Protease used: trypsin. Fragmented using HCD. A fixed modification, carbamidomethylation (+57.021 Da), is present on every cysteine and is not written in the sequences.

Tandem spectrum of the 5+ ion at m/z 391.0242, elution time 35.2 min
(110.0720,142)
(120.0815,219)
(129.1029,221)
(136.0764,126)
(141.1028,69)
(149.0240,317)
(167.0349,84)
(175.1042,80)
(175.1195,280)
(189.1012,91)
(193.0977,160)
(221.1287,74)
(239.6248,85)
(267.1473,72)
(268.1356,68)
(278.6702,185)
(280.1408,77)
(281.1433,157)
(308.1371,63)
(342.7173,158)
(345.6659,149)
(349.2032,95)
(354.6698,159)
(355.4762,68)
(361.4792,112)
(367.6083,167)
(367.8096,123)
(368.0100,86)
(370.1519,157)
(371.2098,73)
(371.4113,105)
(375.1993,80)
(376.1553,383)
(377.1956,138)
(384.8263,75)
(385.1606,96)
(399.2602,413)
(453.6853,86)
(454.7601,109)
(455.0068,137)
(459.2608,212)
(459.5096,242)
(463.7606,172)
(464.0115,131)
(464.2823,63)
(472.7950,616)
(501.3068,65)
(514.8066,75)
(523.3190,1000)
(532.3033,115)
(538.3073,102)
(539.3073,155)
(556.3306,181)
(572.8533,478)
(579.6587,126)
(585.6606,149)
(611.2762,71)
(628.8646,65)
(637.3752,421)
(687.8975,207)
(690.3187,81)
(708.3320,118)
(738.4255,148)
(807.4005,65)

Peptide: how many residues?
It contains 17 residues.

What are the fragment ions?
175.1195 → y1 +R
556.3306 → y4 +PQR
278.6702 → y4++
342.7173 → y5++ +K
399.2602 → y6++ +L
472.7950 → y7++ +F
523.3190 → y8++ +T
572.8533 → y9++ +V
637.3752 → y10++ +E
687.8975 → y11++ +T
738.4255 → y12++ +T
538.3073 → y13+++ +H
585.6606 → y15+++ +AA
371.2098 → y16^5 +P
807.4005 → b8
539.3073 → y4-NH3
464.2823 → y7-NH3++
514.8066 → y8-NH3++
628.8646 → y10-NH3++
280.1408 → int(AAH)
377.1956 → int(PAAH)
110.0720 → Imm-H
120.0815 → Imm-F
371.4113 → y16^5 13C

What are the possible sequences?
VPAAHTTEVTFLKPQRR
Posterior probability: 0.99